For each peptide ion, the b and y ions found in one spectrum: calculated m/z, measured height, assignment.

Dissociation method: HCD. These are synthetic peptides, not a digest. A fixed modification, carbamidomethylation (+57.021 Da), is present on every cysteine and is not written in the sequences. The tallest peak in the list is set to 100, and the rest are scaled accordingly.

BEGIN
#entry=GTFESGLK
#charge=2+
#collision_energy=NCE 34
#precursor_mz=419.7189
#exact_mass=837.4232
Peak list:
147.113; I=75 <y1>
159.076; I=28 <b2>
260.197; I=21 <y2>
317.218; I=28 <y3>
340.684; I=5 <y6 2+>
404.250; I=98 <y4>
533.293; I=74 <y5>
680.361; I=100 <y6>
END

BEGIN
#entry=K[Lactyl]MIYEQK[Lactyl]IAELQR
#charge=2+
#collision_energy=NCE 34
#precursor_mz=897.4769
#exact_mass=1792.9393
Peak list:
175.119; I=27 <y1>
303.178; I=10 <y2>
332.164; I=65 <b2>
416.262; I=25 <y3>
445.248; I=48 <b3>
545.304; I=19 <y4>
616.341; I=43 <y5>
729.425; I=29 <y6>
865.412; I=7 <b6>
929.541; I=26 <y7>
1057.600; I=41 <y8>
1065.529; I=3 <b7>
1186.643; I=59 <y9>
1349.706; I=100 <y10>
1462.790; I=59 <y11>
1593.830; I=14 <y12>
END

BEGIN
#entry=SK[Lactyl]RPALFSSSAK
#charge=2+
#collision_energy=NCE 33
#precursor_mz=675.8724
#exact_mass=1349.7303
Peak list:
147.113; I=100 <y1>
218.150; I=72 <y2>
288.155; I=21 <b2>
305.182; I=42 <y3>
363.219; I=7 <b6 2+>
392.214; I=24 <y4>
436.753; I=38 <b7 2+>
444.257; I=42 <b3>
479.246; I=25 <y5>
480.269; I=24 <b8 2+>
612.346; I=11 <b5>
626.314; I=19 <y6>
725.430; I=47 <b6>
739.398; I=9 <y7>
872.499; I=33 <b7>
907.488; I=43 <y9>
959.531; I=39 <b8>
1046.563; I=39 <b9>
1133.595; I=44 <b10>
1204.632; I=51 <b11>
END

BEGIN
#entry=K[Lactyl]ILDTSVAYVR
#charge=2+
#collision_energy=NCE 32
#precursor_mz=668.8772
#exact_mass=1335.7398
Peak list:
175.119; I=19 <y1>
274.187; I=6 <y2>
314.207; I=33 <b2>
427.292; I=13 <b3>
437.251; I=4 <y3>
508.288; I=8 <y4>
512.277; I=1 <y9 2+>
542.318; I=6 <b4>
607.356; I=5 <y5>
643.366; I=2 <b5>
694.388; I=9 <y6>
795.436; I=33 <y7>
910.463; I=42 <y8>
1023.547; I=100 <y9>
1136.631; I=10 <y10>
END

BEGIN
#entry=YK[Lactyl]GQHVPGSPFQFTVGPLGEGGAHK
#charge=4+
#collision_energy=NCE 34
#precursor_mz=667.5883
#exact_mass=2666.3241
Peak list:
147.113; I=14 <y1>
284.172; I=12 <y2>
328.162; I=3 <y7 2+>
343.666; I=30 <b5 2+>
364.187; I=14 <b2>
375.189; I=2 <b10 3+>
384.704; I=2 <y8 2+>
393.201; I=16 <b6 2+>
412.230; I=4 <y4>
421.208; I=5 <b3>
433.230; I=28 <y9 2+>
461.741; I=20 <y10 2+>
466.898; I=4 <b12 3+>
469.252; I=23 <y5>
511.275; I=7 <y11 2+>
513.754; I=22 <b9 2+>
549.267; I=7 <b4>
561.799; I=2 <y12 2+>
562.280; I=11 <b10 2+>
598.294; I=9 <y6>
601.634; I=2 <b16 3+>
635.814; I=12 <b11 2+>
655.316; I=62 <y7>
686.326; I=40 <b5>
699.362; I=3 <y14 2+>
699.844; I=25 <b12 2+>
768.400; I=20 <y8>
773.378; I=9 <b13 2+>
785.394; I=59 <b6>
795.394; I=3 <b23 3+>
821.423; I=4 <y16 2+>
823.902; I=3 <b14 2+>
865.453; I=59 <y9>
893.450; I=3 <y18 2+>
901.947; I=4 <b16 2+>
922.474; I=100 <y10>
941.976; I=15 <y19 2+>
1021.543; I=29 <y11>
1026.500; I=39 <b9>
1122.590; I=21 <y12>
1269.659; I=10 <y13>
1270.621; I=18 <b11>
1398.680; I=6 <b12>
END

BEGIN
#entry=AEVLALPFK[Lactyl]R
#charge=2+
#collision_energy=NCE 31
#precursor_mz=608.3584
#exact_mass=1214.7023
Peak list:
175.119; I=19 <y1>
201.087; I=65 <b2>
300.155; I=54 <b3>
366.724; I=1 <y5 2+>
375.235; I=1 <y2>
413.239; I=13 <b4>
484.277; I=10 <b5>
508.319; I=1 <y8 2+>
521.303; I=1 <b9 2+>
522.303; I=5 <y3>
597.361; I=1 <b6>
619.356; I=100 <y4>
732.440; I=44 <y5>
803.477; I=61 <y6>
916.561; I=30 <y7>
1015.630; I=9 <y8>
1144.672; I=1 <y9>
END

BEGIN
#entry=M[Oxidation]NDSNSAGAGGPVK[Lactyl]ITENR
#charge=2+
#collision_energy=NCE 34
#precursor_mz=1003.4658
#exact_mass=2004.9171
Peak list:
175.119; I=89 <y1>
262.086; I=21 <b2>
289.162; I=42 <y2>
377.113; I=21 <b3>
418.204; I=13 <y3>
464.145; I=14 <b4>
519.252; I=68 <y4>
632.336; I=38 <y5>
832.452; I=42 <y6>
1028.573; I=39 <y8>
1085.595; I=42 <y9>
1142.616; I=100 <y10>
1213.654; I=26 <y11>
1270.675; I=77 <y12>
1341.712; I=32 <y13>
1428.744; I=28 <y14>
END

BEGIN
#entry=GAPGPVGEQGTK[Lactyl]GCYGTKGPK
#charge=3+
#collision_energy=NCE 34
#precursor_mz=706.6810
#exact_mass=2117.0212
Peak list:
129.066; I=11 <b2>
147.113; I=100 <y1>
244.166; I=13 <y2>
283.140; I=7 <b4>
301.187; I=98 <y3>
380.193; I=11 <b5>
750.414; I=54 <y7>
845.380; I=7 <b17 2+>
1588.706; I=7 <b16>
1689.754; I=10 <b17>
END

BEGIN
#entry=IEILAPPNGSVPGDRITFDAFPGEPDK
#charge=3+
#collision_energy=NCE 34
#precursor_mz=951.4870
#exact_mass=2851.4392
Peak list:
147.113; I=27 <y1>
243.134; I=100 <b2>
262.140; I=7 <y2>
356.218; I=39 <b3>
359.193; I=61 <y3>
642.309; I=57 <y6>
789.378; I=7 <y7>
860.415; I=8 <y8>
881.426; I=8 <y16 2+>
930.960; I=13 <y17 2+>
1108.535; I=10 <y21 2+>
1157.061; I=51 <y22 2+>
1192.579; I=9 <y23 2+>
END

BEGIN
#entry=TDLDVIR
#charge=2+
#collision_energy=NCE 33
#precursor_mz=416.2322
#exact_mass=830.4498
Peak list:
175.119; I=100 <y1>
217.082; I=24 <b2>
288.203; I=32 <y2>
387.271; I=34 <y3>
502.298; I=35 <y4>
615.382; I=42 <y5>
730.409; I=22 <y6>
END

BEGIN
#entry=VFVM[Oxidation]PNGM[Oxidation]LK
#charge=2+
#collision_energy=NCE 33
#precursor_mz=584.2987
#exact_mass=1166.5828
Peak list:
147.113; I=23 <y1>
247.144; I=67 <b2>
260.197; I=11 <y2>
338.178; I=6 <y6 2+>
346.213; I=23 <b3>
407.232; I=2 <y3>
411.696; I=9 <y7 2+>
464.254; I=7 <y4>
493.248; I=6 <b4>
578.297; I=3 <y5>
675.349; I=100 <y6>
822.385; I=26 <y7>
921.453; I=17 <y8>
1068.522; I=3 <y9>
END

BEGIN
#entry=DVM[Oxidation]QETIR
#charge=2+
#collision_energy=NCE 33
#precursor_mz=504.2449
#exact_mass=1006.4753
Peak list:
175.119; I=100 <y1>
215.103; I=50 <b2>
288.203; I=18 <y2>
389.251; I=45 <y3>
646.352; I=70 <y5>
END

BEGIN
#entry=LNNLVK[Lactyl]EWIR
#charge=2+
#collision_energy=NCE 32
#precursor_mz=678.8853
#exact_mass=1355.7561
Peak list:
175.119; I=48 <y1>
228.134; I=59 <b2>
288.203; I=18 <y2>
342.177; I=53 <b3>
442.248; I=10 <b7 2+>
451.758; I=5 <y6 2+>
455.261; I=10 <b4>
474.282; I=16 <y3>
508.300; I=3 <y7 2+>
554.330; I=2 <b5>
565.322; I=3 <y8 2+>
603.325; I=28 <y4>
754.446; I=1 <b6>
803.441; I=81 <y5>
902.509; I=100 <y6>
1015.594; I=31 <y7>
1129.636; I=38 <y8>
1182.652; I=1 <b9>
1243.679; I=8 <y9>
END